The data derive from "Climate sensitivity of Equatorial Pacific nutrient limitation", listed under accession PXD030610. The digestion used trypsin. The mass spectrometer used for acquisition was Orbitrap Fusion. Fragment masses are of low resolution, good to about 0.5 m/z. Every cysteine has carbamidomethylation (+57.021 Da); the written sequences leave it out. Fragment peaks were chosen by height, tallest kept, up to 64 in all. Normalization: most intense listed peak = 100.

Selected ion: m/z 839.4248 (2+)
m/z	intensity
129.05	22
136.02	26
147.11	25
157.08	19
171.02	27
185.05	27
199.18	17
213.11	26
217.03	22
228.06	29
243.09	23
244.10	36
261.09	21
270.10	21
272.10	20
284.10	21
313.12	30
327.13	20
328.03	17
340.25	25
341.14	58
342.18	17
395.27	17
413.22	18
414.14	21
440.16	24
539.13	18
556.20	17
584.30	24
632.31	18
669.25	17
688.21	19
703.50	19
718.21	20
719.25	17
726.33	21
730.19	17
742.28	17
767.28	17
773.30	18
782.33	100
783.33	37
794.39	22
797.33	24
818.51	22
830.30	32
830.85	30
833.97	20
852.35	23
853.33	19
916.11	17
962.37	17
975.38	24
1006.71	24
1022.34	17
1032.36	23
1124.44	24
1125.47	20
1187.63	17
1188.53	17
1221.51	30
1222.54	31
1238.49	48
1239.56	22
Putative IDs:
- VGALVNGDGLPTGWQGH [0.99]
Precursor error: +4.8 ppm; Peptide ends: one end was not made by the enzyme; Order taken from the database: V1-G2, G7-D8, G9-L10, P11-T12, G13-Q15, G16-H17
Ions assigned: 129.05 (a2) | 157.08 (b2) | 213.11 (y2) | 228.06 (b3) | 313.12 (a4) | 341.14 (b4 or y3) | 440.16 (b5) | 584.30 (y5) | 669.25 (y13++) | 726.33 (b8) | 782.33 (y7) | 830.30 (prec-H2O++) | 975.38 (b11-H2O) | 1124.44 (y11) | 1125.47 (y11 13C) | 1221.51 (y12-NH3) | 1238.49 (y12) | 1239.56 (y12 13C)